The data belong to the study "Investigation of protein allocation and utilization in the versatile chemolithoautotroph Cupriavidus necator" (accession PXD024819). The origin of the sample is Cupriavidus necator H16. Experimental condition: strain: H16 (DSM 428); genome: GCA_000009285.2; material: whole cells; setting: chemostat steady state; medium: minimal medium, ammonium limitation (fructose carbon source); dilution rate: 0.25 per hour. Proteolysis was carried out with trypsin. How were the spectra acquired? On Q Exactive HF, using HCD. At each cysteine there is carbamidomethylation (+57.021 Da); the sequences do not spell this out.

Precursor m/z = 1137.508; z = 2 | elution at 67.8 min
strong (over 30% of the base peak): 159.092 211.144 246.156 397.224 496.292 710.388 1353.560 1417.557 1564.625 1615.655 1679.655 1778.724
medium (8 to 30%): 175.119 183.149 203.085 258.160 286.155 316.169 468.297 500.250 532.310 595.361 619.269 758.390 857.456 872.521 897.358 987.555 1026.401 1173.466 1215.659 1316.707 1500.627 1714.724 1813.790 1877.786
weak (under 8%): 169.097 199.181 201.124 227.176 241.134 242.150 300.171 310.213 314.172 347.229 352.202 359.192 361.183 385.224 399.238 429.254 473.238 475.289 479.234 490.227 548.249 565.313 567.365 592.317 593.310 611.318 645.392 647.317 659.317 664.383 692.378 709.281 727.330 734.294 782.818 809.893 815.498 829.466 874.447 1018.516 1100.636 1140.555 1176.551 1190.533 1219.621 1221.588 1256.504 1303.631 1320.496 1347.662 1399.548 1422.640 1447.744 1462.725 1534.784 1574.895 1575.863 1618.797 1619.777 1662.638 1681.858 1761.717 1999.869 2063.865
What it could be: {"PLWVVDFPM(ox)FEYDEEDAR": "secure, 99%"}
Modified residues: oxidation on M9 | Molecular formula: C105H144N22O33S | Intensity explained: 77% | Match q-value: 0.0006 | Source protein: Aspartate--tRNA(Asp/Asn) ligase (aspS, Q0KEG8) | Organism: Cupriavidus necator | Precursor neutral mass: 2273.001 Da
Annotation: imm W at 159.09; y1 at 175.12; a2 at 183.15; b2 at 211.14; y2 at 246.16; internal WV-28 at 258.16; internal WV at 286.16; internal LW at 300.17; internal VVD at 314.17; y3 at 361.18; internal WVV at 385.22; b3 at 397.22; internal LWV at 399.24; a4 at 468.30; y4 at 490.23; b4 at 496.29; internal WVVD at 500.25; a5 at 567.37; b5 at 595.36; y5 at 619.27; b6-18 at 692.38; y11^2+ at 709.28; b6 at 710.39; y6 at 734.29; y12^2+ at 782.82; a7 at 829.47; b7 at 857.46; y7 at 897.36; y8 at 1026.40; y9 at 1173.47; y10-64 at 1256.50; y10 at 1320.50; y11-64 at 1353.56; y11-18 at 1399.55; y11 at 1417.56; y12-64 at 1500.63; y12 at 1564.63; y13-64 at 1615.66; y13-17 at 1662.64; y13 at 1679.66; y14-64 at 1714.72; y14 at 1778.72; y15-64 at 1813.79; y15 at 1877.79; y16-64 at 1999.87; y16 at 2063.87